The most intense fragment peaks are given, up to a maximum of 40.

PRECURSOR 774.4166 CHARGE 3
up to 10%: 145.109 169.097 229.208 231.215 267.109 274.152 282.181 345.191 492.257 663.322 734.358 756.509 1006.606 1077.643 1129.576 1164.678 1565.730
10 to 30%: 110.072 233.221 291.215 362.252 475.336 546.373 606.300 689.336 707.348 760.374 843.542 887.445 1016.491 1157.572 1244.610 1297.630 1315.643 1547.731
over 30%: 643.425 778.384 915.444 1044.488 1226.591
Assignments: 291.215: y1 +K[iTRAQ4plex], 362.252: y2 +A, 475.336: y3 +L, 546.373: y4 +A, 643.425: y5 +P, 756.509: y6 +L, 843.542: y7 +S, 1006.606: y8 +Y, 1077.643: y9 +A, 1164.678: y10 +S, 274.152: b1 +[iTRAQ4plex]-E, 345.191: b2 +A, 492.257: b3 +F, 606.300: b4 +N, 707.348: b5 +T, 778.384: b6 +A, 915.444: b7 +H, 1044.488: b8 +E, 1157.572: b9 +I, 1244.610: b10 +S, 1315.643: b11 +A, 1565.730: b13 +YS, 689.336: b5-H2O, 760.374: b6-H2O, 1226.591: b10-H2O, 1297.630: b11-H2O, 1547.731: b13-H2O, 887.445: a7, 1016.491: a8, 1129.576: a9, 169.097: internal-PA, 267.109: internal-HE, 282.181: internal-LPA, 110.072: imm H, 145.109: whole tag
Suggested sequence: [iTRAQ4plex]-EAFNTAHEISAYSLPALAK[iTRAQ4plex] (confident)
Molecular formula: C100[13C]6H165N25[15N]2O31; Matched intensity: 95%; Bond coverage: 18 of 18; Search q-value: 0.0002; Precursor neutral mass: 2320.228 Da

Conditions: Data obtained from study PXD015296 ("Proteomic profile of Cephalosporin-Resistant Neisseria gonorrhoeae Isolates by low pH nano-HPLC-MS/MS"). The origin of the sample is Neisseria gonorrhoeae. Experimental condition: material: cells; medium: GC agar; time: 20 h growth; extract: whole-cell lysate, tryptic peptides; itraq channels: reference strain ATCC 49226 (114) and three cephalosporin-resistant clinical isolates (115, 116, 117). Enzyme: trypsin. These spectra were measured on Q Exactive.